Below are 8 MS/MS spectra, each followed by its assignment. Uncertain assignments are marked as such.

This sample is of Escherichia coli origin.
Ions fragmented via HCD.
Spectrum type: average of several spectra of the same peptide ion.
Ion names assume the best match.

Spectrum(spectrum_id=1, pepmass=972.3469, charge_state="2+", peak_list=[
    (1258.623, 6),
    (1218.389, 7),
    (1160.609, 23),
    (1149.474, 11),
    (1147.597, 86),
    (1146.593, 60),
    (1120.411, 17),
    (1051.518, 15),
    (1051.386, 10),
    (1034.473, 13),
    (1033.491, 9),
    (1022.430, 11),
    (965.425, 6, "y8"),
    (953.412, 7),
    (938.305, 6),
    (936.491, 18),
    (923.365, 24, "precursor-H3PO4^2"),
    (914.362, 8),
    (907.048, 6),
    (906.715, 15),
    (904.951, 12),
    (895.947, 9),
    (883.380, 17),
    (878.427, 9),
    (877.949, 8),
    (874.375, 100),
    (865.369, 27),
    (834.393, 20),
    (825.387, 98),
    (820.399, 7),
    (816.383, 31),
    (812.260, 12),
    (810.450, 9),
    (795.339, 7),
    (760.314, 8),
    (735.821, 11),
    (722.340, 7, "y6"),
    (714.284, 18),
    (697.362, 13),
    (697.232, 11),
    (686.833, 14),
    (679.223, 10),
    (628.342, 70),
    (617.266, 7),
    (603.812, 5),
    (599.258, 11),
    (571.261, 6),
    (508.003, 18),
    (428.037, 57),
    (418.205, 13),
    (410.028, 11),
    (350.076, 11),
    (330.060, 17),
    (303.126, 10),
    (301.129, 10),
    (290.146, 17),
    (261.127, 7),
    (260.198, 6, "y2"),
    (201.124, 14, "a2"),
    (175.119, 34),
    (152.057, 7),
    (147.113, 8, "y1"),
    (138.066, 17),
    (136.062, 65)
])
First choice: DIGS[Phospho]ES[Phospho]TEDQAM[Oxidation]EDIK 45%; DIGS[Phospho]EST[Phospho]EDQAM[Oxidation]EDIK 30%; DIGSES[Phospho]T[Phospho]EDQAM[Oxidation]EDIK 15%

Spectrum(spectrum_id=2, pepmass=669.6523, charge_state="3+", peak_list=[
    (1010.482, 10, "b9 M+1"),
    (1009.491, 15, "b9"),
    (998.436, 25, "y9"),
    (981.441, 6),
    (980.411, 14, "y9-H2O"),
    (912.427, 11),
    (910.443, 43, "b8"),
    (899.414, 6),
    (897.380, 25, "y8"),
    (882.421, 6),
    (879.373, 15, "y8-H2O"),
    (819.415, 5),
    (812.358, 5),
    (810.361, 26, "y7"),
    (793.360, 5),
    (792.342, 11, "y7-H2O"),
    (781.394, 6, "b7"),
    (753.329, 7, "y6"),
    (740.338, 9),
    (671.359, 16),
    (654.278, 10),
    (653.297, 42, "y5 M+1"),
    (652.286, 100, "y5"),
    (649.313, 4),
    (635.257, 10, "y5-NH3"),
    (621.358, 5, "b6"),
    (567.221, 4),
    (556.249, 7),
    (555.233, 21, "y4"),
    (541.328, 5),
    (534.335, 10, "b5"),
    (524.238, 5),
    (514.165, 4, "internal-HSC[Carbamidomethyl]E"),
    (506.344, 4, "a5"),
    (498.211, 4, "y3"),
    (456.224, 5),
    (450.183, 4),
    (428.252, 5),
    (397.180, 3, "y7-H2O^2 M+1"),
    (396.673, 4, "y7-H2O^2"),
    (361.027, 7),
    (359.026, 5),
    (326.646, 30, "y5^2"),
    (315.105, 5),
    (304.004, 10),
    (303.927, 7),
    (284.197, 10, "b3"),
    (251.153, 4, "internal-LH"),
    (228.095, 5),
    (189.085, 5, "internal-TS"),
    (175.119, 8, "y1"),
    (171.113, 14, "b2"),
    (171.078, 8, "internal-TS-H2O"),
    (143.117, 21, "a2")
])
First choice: AVLLHSC[Carbamidomethyl]EVTSGTPGC[Carbamidomethyl]YR 99%
Intensity explained: 77%

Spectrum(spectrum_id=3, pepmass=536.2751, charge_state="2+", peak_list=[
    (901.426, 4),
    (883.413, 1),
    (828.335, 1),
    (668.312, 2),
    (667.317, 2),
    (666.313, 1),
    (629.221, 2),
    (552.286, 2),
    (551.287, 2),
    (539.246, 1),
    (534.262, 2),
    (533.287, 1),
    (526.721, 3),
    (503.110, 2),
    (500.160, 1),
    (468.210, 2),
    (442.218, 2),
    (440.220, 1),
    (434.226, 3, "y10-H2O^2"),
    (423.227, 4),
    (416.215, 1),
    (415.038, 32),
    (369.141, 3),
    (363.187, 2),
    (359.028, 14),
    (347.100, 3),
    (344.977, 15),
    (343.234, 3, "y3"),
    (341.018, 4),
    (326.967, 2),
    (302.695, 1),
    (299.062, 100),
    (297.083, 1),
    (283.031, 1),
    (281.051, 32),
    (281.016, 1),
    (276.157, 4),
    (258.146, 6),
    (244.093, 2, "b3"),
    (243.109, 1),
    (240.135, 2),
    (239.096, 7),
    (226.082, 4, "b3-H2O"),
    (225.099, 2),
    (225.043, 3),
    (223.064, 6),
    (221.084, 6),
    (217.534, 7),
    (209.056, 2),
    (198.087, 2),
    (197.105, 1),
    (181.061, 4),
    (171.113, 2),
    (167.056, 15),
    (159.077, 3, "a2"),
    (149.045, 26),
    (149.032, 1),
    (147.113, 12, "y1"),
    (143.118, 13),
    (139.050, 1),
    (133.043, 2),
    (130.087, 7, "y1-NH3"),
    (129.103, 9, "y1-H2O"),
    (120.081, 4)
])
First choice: DAGTANAGAPVK 90%
Intensity explained: 10%

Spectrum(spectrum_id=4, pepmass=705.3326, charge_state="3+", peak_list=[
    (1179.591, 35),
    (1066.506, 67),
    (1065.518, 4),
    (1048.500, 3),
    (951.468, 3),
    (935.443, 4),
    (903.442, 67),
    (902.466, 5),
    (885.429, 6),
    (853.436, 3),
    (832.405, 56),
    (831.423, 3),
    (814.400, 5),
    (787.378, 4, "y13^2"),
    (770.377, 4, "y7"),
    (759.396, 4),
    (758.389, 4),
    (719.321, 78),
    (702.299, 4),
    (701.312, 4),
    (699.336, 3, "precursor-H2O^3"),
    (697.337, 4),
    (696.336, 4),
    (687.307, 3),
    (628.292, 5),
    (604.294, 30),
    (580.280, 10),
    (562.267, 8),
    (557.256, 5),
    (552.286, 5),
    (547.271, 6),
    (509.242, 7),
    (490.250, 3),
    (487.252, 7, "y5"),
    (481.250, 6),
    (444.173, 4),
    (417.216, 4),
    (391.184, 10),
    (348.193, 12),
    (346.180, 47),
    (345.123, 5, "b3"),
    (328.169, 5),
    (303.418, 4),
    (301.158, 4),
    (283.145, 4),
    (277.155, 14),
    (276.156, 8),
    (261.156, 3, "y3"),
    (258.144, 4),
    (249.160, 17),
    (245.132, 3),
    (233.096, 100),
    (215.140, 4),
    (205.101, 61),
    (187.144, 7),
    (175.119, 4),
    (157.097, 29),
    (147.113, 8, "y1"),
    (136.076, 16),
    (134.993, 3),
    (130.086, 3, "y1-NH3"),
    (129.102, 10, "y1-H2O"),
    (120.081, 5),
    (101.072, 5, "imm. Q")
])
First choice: C[Carbamidomethyl]PSPVWM[Oxidation]VKDQPWPEGGK 90%
Intensity explained: 6%

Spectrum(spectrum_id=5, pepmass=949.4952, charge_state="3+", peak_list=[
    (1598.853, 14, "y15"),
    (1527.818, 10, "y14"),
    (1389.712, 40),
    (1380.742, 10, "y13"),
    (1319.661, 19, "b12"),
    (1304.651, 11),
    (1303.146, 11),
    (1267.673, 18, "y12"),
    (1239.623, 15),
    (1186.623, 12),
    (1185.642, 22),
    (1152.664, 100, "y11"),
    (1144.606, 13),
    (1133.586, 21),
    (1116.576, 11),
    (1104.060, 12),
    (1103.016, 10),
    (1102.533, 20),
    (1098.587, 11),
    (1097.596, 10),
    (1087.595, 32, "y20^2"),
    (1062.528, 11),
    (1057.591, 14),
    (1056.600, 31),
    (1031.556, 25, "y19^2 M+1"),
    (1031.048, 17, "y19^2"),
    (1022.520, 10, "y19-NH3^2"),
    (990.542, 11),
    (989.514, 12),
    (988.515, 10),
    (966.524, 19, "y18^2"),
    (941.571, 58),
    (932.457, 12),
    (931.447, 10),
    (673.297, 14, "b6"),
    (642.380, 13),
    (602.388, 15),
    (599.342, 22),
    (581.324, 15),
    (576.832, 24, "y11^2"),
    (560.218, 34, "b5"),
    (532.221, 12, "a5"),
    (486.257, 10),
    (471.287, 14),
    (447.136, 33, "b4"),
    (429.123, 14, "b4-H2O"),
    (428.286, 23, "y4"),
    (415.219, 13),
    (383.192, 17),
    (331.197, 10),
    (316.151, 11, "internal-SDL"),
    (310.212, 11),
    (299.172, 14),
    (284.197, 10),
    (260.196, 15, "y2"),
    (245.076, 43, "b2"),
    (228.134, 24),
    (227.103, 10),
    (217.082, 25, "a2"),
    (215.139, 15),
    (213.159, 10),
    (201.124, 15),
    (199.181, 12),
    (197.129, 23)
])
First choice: DESDLILEGYIAFLDPPKETTAPALK 99%
Intensity explained: 44%

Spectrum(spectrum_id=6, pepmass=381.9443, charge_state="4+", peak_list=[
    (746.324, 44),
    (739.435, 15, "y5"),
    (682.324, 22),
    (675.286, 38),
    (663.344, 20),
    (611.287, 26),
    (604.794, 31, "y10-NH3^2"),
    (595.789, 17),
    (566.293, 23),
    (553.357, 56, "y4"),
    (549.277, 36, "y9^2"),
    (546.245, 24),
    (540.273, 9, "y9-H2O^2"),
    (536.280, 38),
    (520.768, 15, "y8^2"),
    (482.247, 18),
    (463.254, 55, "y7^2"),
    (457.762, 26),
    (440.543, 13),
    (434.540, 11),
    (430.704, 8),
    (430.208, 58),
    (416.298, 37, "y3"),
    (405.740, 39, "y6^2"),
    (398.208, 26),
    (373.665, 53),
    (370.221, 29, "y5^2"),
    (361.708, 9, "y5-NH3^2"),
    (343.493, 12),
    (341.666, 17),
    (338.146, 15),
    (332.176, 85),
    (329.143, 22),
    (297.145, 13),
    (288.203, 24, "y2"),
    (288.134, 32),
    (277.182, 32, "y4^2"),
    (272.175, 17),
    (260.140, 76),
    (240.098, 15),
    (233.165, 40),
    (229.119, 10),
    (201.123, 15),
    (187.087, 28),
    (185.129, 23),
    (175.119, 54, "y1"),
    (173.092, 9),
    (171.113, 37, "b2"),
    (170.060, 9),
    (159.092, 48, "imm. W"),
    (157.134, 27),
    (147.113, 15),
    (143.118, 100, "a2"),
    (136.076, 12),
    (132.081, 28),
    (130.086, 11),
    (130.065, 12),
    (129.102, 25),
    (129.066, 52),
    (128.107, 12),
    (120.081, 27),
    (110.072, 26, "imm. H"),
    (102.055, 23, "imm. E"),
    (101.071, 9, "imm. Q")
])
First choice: AVEQGDDAWHKLR 99%
Intensity explained: 38%

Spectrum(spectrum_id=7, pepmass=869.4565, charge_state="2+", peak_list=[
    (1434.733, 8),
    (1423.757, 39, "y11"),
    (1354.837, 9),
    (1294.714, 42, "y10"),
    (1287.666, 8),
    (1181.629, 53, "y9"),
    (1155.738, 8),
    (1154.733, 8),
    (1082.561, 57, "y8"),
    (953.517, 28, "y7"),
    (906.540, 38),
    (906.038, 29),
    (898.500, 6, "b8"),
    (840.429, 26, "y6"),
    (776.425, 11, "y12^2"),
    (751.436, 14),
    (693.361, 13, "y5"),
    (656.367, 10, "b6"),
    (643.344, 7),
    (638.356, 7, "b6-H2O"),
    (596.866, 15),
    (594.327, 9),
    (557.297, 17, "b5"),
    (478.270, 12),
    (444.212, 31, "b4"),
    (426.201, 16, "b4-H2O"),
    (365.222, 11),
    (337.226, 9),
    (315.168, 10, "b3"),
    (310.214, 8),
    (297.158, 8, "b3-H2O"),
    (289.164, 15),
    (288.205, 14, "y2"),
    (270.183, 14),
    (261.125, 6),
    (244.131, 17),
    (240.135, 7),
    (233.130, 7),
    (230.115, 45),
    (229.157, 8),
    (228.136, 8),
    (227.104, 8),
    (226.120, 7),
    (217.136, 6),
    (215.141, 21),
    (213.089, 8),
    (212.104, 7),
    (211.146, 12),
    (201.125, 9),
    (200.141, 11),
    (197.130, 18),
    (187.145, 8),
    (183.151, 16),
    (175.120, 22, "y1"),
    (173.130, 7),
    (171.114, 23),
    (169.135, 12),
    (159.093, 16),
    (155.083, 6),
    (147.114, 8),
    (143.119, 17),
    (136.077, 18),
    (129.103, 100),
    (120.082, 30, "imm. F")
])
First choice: DAKELVELFFEEIR 99%
Intensity explained: 40%

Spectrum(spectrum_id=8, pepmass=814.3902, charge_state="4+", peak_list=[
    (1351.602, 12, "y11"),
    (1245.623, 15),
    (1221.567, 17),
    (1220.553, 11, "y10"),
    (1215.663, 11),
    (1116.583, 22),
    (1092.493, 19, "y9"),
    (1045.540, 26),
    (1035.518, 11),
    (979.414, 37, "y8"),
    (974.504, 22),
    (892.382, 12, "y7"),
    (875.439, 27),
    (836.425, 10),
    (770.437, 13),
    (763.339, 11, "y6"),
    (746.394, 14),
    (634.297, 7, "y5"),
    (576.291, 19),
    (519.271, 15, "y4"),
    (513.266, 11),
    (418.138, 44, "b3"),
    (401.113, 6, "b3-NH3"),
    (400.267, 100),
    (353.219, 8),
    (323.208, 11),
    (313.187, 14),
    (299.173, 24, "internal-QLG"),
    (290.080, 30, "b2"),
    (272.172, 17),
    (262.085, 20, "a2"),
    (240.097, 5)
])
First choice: C[Carbamidomethyl]EQLGLSLLNFHPGSHLMQISEEDC[Carbamidomethyl]LAR 90%
Intensity explained: 40%